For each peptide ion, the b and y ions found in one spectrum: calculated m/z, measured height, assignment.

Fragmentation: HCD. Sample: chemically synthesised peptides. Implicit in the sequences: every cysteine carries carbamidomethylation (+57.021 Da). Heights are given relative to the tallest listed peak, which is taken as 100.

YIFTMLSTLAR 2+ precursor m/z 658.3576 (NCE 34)
(1039.560 100) "y9"
(892.492 41) "y8"
(660.404 31) "y6"
(791.444 30) "y7"
(277.155 26) "b2"
(547.320 25) "y5"
(175.119 13) "y1"
(460.288 7) "y4"
(1152.645 4) "y10"
(246.156 2) "y2"
(424.223 2) "b3"
(359.240 2) "y3"
(525.271 1) "b4"

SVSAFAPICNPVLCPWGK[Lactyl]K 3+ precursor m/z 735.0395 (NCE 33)
(687.382 100) "y5"
(187.108 38) "b2"
(404.250 32) "y3"
(147.113 16) "y1"
(347.229 13) "y2"
(345.177 12) "b4"
(590.330 11) "y4"
(563.282 10) "b6"
(274.140 9) "b3"
(492.245 6) "b5"
(344.195 4) "y5++"
(773.419 4) "b8"

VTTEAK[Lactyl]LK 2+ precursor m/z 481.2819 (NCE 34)
(761.440 100) "y6"
(531.350 55) "y4"
(862.488 52) "y7"
(660.393 40) "y5"
(201.123 31) "b2"
(460.313 22) "y3"
(502.251 20) "b5"
(260.197 16) "y2"
(147.113 14) "y1"
(302.171 3) "b3"
(381.224 2) "y6++"
(431.214 1) "b4"
(330.700 1) "y5++"

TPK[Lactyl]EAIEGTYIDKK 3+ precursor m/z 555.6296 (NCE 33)
(599.304 100) "b5"
(275.208 68) "y2"
(824.451 57) "y7"
(666.382 48) "y5"
(503.319 43) "y4"
(712.388 41) "b6"
(390.235 34) "y3"
(147.113 33) "y1"
(953.494 30) "y8"
(528.266 29) "b4"
(333.695 21) "y5++"
(767.430 14) "y6"
(412.729 11) "y7++"
(399.224 10) "b3"
(841.430 9) "b7"
(300.155 8) "b5++"
(199.108 8) "b2"
(898.452 8) "b8"
(384.219 6) "y6++"
(782.417 6) "y13++"
(477.251 5) "y8++"
(1137.615 5) "y10"
(449.729 4) "b8++"
(999.499 4) "b9"
(1266.658 4) "y11"
(1066.578 4) "y9"
(633.832 2) "y11++"
(500.253 2) "b9++"
(533.793 2) "y9++"
(733.891 2) "y12++"
(356.697 2) "b6++"

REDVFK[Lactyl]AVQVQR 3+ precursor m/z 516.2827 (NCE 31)
(700.410 100) "y6"
(530.305 99) "y4"
(629.373 63) "y5"
(175.119 52) "y1"
(918.468 49) "b7"
(402.246 39) "y3"
(647.315 37) "b5"
(500.246 33) "b4"
(847.431 31) "b6"
(401.178 25) "b3"
(303.178 24) "y2"
(286.151 19) "b2"
(424.219 16) "b6++"
(900.526 14) "y7"
(459.738 10) "b7++"
(315.190 8) "y5++"
(1017.536 7) "b8"
(1145.595 3) "b9"
(524.301 3) "y8++"
(324.161 2) "b5++"
(265.656 2) "y4++"
(450.767 1) "y7++"
(622.835 1) "b10++"

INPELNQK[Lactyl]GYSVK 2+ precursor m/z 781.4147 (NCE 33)
(667.851 100) "y11++"
(1334.695 86) "y11"
(995.516 85) "y8"
(1108.600 74) "y9"
(147.113 60) "y1"
(553.298 58) "y5"
(228.134 58) "b2"
(753.414 41) "y6"
(1237.642 39) "y10"
(333.213 36) "y3"
(881.473 24) "y7"
(454.230 22) "b4"
(496.277 15) "y4"
(246.181 15) "y2"
(325.187 9) "b3"

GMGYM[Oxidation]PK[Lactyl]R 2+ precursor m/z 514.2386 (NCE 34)
(472.288 100) "y3"
(839.408 34) "y6"
(619.323 31) "y4"
(189.069 14) "b2"
(175.119 14) "y1"
(246.091 9) "b3"
(310.165 8) "y4++"
(782.387 6) "y5"
(375.235 2) "y2"
(391.697 2) "y5++"
(409.154 1) "b4"
(485.728 1) "y7++"
(556.189 1) "b5"

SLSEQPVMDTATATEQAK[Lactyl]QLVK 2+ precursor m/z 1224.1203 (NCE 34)
(201.123 100) "b2"
(687.440 74) "y5"
(1288.711 68) "y11"
(1116.626 68) "y9"
(288.155 67) "b3"
(1575.822 64) "y14"
(1902.984 56) "y17"
(1706.863 49) "y15"
(1359.748 46) "y12"
(758.477 46) "y6"
(487.324 44) "y4"
(1460.796 41) "y13"
(545.257 41) "b5"
(1187.663 40) "y10"
(886.536 38) "y7"
(147.113 29) "y1"
(417.198 27) "b4"
(359.265 26) "y3"
(1015.578 25) "y8"
(741.378 22) "b7"
(987.445 18) "b9"
(642.309 17) "b6"

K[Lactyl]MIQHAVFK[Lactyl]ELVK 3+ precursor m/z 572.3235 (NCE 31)
(147.113 100) "y1"
(355.686 65) "b5++"
(571.832 60) "y9++"
(1005.598 53) "y8"
(835.492 40) "y6"
(757.924 39) "y12++"
(391.205 37) "b6++"
(934.561 35) "y7"
(692.403 31) "y11++"
(688.424 24) "y5"
(781.403 23) "b6"
(332.164 22) "b2"
(445.248 19) "b3"
(246.181 18) "y2"
(880.471 17) "b7"
(359.265 15) "y3"
(1142.657 15) "y9"
(440.739 12) "b7++"
(418.250 12) "y6++"
(1027.539 12) "b8"
(710.365 9) "b5"
(614.331 8) "b9++"
(635.861 7) "y10++"
(488.308 7) "y4"
(514.273 7) "b8++"
(678.853 6) "b10++"
(1227.655 2) "b9"
(735.395 2) "b11++"
(1270.715 1) "y10"
(1356.698 1) "b10"